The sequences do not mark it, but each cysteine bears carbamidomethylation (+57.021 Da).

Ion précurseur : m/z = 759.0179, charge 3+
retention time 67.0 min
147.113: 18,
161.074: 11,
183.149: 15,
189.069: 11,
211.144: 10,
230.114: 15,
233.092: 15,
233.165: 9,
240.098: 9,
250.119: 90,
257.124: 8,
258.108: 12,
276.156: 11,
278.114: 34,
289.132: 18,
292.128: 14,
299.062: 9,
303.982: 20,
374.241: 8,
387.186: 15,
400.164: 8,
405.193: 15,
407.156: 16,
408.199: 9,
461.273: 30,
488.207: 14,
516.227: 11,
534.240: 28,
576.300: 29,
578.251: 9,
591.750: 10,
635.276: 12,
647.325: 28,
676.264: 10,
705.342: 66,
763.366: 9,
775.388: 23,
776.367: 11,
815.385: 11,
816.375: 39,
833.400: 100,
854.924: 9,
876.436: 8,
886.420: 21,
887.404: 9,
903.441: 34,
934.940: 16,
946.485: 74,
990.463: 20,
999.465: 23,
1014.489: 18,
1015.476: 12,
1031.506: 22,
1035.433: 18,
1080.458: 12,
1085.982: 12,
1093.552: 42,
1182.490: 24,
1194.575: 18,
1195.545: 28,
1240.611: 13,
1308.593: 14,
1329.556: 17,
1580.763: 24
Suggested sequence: NYECKPDQFFIQEDSGGLK, 99%
Molecular formula: C100H147N25O34S | Precursor error: +2.4 ppm | Explained intensity: 58% | Cleavages seen: 13 of 18 | Taxon: Danio rerio | Neutral mass: 2274.032 Da
Fragment annotation: {"147.113": "y1", "230.114": "internal QE-CO", "240.098": "internal QE-H2O", "250.119": "a2", "258.108": "internal QE", "278.114": "b2", "289.132": "internal CK", "374.241": "y4", "407.156": "b3", "408.199": "y8-H2O++", "461.273": "y5", "576.300": "y6", "591.750": "b9++", "705.342": "y7", "815.385": "y8-H2O", "816.375": "y8-NH3", "833.400": "y8", "854.924": "y15++", "934.940": "y16++", "946.485": "y9", "990.463": "y17-H2O++", "999.465": "y17++", "1093.552": "y10", "1182.490": "b9", "1240.611": "y11", "1329.556": "b10", "1580.763": "y14"}
Likely interfering peptide: GMTQEEFEQYQQQLEEEK (3+), giving b2 189.069, y2 276.156, y4 534.240, y5 647.325, b6 676.264, y6 775.388, y7 903.441, y8 1031.506

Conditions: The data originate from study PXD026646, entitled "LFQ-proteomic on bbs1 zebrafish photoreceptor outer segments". The sample material stems from Danio rerio. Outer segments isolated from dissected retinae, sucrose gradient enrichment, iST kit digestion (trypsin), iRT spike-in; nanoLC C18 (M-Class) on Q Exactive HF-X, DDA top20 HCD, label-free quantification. Sample details: material: photoreceptor outer segments (retina); genotype: wild type sibling; time: adult, 5 months; extract: sucrose gradient enriched outer segments. Protein cleavage by trypsin. Which fragmentation method? HCD.